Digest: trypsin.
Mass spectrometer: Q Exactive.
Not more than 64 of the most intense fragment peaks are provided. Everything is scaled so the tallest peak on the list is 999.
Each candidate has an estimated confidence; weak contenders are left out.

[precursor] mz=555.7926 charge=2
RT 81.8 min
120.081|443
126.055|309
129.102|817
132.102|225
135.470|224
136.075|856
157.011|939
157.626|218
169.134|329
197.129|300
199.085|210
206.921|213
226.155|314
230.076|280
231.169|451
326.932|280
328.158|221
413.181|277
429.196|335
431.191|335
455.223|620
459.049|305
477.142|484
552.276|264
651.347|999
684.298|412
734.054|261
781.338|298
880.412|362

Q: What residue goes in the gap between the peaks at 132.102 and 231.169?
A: Gap 99.067: valine (V), residue mass 99.068.

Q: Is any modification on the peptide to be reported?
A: No modification to report.

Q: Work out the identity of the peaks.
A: y1 +L (132.102), y2 +V (231.169), b2 +ND (230.076), b4 +PK (455.223), b6 +ND (684.298), b7 +P (781.338), b8 +V (880.412), PKNDP internal (552.276), PKNDPV internal (651.347)

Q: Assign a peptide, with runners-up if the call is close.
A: NDPKNDPVVL [0.99]

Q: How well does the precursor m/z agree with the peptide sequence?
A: The theoretical value, m/z 555.7931, yields a relative error of -0.9 ppm.

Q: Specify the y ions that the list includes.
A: y1 and y2.

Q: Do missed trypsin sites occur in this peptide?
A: The number of missed sites is 1: after K4.

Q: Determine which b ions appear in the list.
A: b2, b4, b6, b7 and b8.